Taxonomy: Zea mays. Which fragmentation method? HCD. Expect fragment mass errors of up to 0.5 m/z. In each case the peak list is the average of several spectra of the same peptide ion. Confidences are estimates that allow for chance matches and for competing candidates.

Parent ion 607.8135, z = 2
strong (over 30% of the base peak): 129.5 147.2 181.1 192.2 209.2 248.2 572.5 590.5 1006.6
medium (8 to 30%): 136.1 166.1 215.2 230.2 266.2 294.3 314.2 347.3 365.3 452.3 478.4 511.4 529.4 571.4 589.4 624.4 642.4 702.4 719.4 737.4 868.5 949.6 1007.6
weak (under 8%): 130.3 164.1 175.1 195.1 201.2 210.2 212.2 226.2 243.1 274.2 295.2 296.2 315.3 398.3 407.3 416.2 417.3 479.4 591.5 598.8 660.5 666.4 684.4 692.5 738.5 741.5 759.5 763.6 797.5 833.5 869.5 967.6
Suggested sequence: AHGGEATIMVTK
Estimated probability: 99%
Competing matches: none
Mods: none | Calculated mass: 1213.6125 Da | Matched intensity: 54% | Residues whose order the peaks leave open: G4-E5
Fragment matches:
y1: 147.2
a2: 181.1
b2: 209.2
y2-H2O: 230.2
y2: 248.2
b3: 266.2
y3: 347.3
b5: 452.3
y4: 478.4
y4 iso1: 479.4
y11²⁺: 572.5
y5: 591.5
b7: 624.4
y6: 692.5
b8-H2O: 719.4
b8: 737.4
b8 iso1: 738.5
y7: 763.6
b9: 868.5
b9 iso1: 869.5
y9: 949.6
b10: 967.6
y10: 1006.6
y10 iso1: 1007.6